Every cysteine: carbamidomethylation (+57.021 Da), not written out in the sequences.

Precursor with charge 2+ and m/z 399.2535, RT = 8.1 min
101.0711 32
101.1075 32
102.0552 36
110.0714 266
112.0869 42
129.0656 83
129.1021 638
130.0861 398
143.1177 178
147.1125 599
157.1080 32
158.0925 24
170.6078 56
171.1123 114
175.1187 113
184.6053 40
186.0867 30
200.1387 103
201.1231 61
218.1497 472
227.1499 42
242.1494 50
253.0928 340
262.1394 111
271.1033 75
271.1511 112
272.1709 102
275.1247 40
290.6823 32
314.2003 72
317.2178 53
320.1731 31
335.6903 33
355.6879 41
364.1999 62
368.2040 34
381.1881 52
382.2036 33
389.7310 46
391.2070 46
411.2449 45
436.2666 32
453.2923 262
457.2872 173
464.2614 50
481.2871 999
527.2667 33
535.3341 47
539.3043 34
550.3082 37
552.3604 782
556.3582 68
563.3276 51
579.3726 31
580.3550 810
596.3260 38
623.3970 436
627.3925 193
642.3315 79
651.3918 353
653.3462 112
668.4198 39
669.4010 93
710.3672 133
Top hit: RGGPLVAK (high)
Explained intensity: 69% | Bonds covered: 5 of 7 | Precursor neutral mass: 796.492 Da
Ions assigned: {"481.2871": "b5", "580.3550": "b6", "552.3604": "a6", "129.1021": "y1-H2O", "147.1125": "y1", "218.1497": "y2", "623.3970": "a7", "130.0861": "y1-NH3", "651.3918": "b7", "453.2923": "a5", "143.1177": "int VA-CO", "171.1123": "int VA", "271.1511": "b3", "200.1387": "y2-H2O", "201.1231": "y2-NH3", "317.2178": "y3", "563.3276": "b6-NH3", "464.2614": "b5-NH3", "112.0869": "imm(R-NH3)", "184.6053": "b4++", "368.2040": "b4", "290.6823": "b6++", "101.1075": "imm(K)"}

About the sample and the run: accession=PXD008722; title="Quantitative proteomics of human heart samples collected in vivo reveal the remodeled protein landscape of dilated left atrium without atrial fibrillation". This one is from Homo sapiens. The sample: material: right atrium biopsy; clinical group: mitral valve regurgitation; fraction: 11. The protease used was trypsin. Acquired on Q Exactive with HCD.